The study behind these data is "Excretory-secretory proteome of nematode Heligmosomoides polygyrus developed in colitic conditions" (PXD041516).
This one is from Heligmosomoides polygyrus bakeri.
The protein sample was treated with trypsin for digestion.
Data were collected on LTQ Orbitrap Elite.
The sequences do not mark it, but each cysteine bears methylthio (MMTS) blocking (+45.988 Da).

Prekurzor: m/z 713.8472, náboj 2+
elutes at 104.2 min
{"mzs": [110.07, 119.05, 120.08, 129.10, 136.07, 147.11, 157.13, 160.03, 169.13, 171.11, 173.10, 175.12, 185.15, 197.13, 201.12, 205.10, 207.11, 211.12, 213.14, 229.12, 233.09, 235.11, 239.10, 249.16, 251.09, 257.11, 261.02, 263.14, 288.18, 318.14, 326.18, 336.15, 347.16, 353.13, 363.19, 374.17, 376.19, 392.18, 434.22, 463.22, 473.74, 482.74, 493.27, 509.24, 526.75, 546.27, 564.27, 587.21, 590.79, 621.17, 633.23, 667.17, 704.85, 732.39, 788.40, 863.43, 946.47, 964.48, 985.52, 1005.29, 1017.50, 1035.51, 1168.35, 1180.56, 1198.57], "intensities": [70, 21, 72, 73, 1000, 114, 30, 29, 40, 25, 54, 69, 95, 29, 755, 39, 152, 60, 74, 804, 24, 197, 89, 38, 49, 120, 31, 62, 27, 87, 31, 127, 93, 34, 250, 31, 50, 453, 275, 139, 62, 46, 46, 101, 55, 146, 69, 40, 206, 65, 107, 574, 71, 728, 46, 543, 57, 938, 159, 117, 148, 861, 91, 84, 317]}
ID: DLYATMGQIASEK (high, 99%)
Modified residues: none | Molecular formula: C61H99N15O22S | Calculated mass: 1425.6810 Da | Error: -0.8 ppm | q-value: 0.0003
Peak identities: 129.10 -> y1-H2O | 136.07 -> imm(Y) | 147.11 -> y1 | 201.12 -> a2 | 205.10 -> internal-TM-CO | 207.11 -> internal-YA-CO | 229.12 -> b2 | 233.09 -> internal-TM | 235.11 -> internal-YA | 363.19 -> y3 | 374.17 -> b3-H2O | 392.18 -> b3 | 434.22 -> y4 | 463.22 -> b4 | 473.74 -> y9-H2O++ | 482.74 -> y9++ | 564.27 -> b5 | 590.79 -> y11-H2O++ | 732.39 -> y7 | 863.43 -> y8 | 946.47 -> y9-H2O | 964.48 -> y9 | 1017.50 -> y10-H2O | 1035.51 -> y10 | 1180.56 -> y11-H2O | 1198.57 -> y11